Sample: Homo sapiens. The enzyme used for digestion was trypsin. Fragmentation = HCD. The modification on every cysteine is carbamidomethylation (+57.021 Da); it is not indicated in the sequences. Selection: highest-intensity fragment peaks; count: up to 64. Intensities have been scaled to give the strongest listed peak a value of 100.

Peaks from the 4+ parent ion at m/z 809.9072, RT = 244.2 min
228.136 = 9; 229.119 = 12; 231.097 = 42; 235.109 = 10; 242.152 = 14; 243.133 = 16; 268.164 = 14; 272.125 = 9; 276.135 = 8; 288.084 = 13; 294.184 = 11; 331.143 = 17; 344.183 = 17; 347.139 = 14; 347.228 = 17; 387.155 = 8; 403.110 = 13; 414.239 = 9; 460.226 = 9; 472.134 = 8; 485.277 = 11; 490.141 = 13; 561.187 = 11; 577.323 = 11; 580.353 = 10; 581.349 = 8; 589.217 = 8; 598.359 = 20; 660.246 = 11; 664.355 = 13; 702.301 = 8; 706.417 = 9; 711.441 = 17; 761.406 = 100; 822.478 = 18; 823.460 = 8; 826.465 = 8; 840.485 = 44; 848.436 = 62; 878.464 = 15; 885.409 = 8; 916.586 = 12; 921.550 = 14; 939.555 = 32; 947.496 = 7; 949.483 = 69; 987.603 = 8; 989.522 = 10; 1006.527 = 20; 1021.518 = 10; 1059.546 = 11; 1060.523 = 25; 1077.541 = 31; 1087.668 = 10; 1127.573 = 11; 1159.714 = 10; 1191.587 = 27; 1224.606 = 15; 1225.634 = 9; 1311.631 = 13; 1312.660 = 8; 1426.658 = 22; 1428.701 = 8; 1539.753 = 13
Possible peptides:
* ATLQALLEVVASDDGDVLDSFQTSPSTESLK | very high, 99%
PTMs: none
Formula: C139H226N34O54
Theoretical neutral mass: 3235.5984 Da
Bond coverage: 17 of 30
From protein: Rho GTPase-activating protein 4 (ARHGAP4, P98171)
Location: 385-415
Organism: Homo sapiens
Precursor neutral mass: 3235.600 Da
Residues the ladder does not order: A1-Q4, V10-V17, T27-E28, S29-K31
Fragment assignments:
229.119,internal EV
231.097,internal TE
235.109,internal SF
242.152,internal LQ
243.133,internal LE
268.164,b3-H2O
272.125,internal GDV
276.135,internal FQ
288.084,internal DDG
347.228,y3
387.155,internal DGDV
403.110,internal DDGD
414.239,b4
485.277,b5
577.323,y5
580.353,b6-H2O
598.359,b6
664.355,y6
711.441,b7
761.406,y7
822.478,b8-H2O
823.460,b8-NH3
840.485,b8
848.436,y8
921.550,b9-H2O
939.555,b9
949.483,y9
1059.546,y10-H2O
1060.523,y10-NH3
1077.541,y10
1224.606,y11
1311.631,y12
1426.658,y13
1539.753,y14